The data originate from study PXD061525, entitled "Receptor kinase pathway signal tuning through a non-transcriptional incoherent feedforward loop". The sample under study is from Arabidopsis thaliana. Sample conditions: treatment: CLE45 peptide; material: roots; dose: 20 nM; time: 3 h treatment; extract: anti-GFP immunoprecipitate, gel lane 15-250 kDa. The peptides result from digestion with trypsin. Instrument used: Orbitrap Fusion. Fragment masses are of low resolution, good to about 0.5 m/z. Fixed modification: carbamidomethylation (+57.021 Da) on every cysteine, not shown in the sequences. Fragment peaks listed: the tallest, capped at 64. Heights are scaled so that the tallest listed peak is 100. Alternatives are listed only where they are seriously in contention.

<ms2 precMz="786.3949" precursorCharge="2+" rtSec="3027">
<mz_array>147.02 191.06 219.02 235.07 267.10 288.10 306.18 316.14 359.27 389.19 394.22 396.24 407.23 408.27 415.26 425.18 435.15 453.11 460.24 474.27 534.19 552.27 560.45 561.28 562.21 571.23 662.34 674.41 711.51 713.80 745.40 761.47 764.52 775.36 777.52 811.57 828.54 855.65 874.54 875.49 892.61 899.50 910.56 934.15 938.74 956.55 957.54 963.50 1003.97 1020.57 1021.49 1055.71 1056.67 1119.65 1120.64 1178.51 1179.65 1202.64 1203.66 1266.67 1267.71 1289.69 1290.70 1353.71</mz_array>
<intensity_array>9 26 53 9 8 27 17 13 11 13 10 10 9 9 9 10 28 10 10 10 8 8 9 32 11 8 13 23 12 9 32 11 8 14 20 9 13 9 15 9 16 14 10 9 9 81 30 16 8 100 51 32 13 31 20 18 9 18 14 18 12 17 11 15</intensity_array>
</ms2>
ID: M[+15.9949]ASFVGAM[+15.9949]AISDLVK, almost certain
PTMs: oxidation on M1 and oxidation on M8
Taxon: Arabidopsis thaliana
Observed mass: 1570.775 Da
Residues whose order the peaks leave open: M1-A2, L13-V14
Ion assignments: y1 at 147.02 | a2 at 191.06 | b2 at 219.02 | b3-H2O at 288.10 | b3 at 306.18 | y3 at 359.27 | a4 at 425.18 | b4-H2O at 435.15 | b4 at 453.11 | y4 at 474.27 | b5-H2O at 534.19 | b5 at 552.27 | y11++ at 560.45 | y5 at 561.28 | y5 isotope at 562.21 | b7-H2O at 662.34 | y6 at 674.41 | y7 at 745.40 | prec-H2O++ at 777.52 | y8 at 892.61 | y9 at 963.50 | y10 at 1020.57 | y10 isotope at 1021.49 | y11 at 1119.65 | y11 isotope at 1120.64 | y12 at 1266.67 | y12 isotope at 1267.71 | y13 at 1353.71